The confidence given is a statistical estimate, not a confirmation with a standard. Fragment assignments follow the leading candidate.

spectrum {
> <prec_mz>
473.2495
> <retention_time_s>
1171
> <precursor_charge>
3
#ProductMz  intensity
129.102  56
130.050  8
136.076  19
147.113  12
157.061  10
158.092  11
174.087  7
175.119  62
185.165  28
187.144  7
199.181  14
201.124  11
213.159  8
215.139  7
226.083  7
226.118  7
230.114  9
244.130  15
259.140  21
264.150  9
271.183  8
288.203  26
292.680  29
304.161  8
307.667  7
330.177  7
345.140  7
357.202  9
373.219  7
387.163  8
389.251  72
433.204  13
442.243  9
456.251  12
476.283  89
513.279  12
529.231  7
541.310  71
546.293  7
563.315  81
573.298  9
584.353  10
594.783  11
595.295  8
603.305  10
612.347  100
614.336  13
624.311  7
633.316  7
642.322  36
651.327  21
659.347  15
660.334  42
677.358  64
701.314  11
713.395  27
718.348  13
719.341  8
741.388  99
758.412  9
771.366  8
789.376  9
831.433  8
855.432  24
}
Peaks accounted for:
175.12: y1
288.20: y2
389.25: y3
476.28: y4
563.32: y5
677.36: y6
213.16: b2
541.31: b5
612.35: b6
741.39: b7
855.43: b8
158.09: y1-NH3
546.29: y5-NH3
659.35: y6-H2O
660.33: y6-NH3
330.18: y6-H2O²⁺
789.38: y7-NH3
594.78: y11-NH3²⁺
651.33: y12-NH3²⁺
185.17: a2
584.35: a6
713.40: a7
187.14: internal TL-CO
215.14: internal TL
442.24: internal IRGD
Suggested sequence: VIRGDAENSSTLR
Match confidence: confident
Mods: none
Theoretical neutral mass: 1416.7321 Da
Explained intensity: 66%
Bond coverage: 9 of 12
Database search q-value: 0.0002
Protein: Haptoglobin (hp, A0A1Z1ED57)
Residues: 295-307
Taxon: Dicentrarchus labrax
Neutral mass: 1416.727 Da
Stretches of unproven order: V1-I2, R3-D5

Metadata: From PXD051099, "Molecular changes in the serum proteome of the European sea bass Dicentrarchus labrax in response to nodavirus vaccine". Sample species: Dicentrarchus labrax. Digestion was done with trypsin. Data were collected on Orbitrap Exploris 480.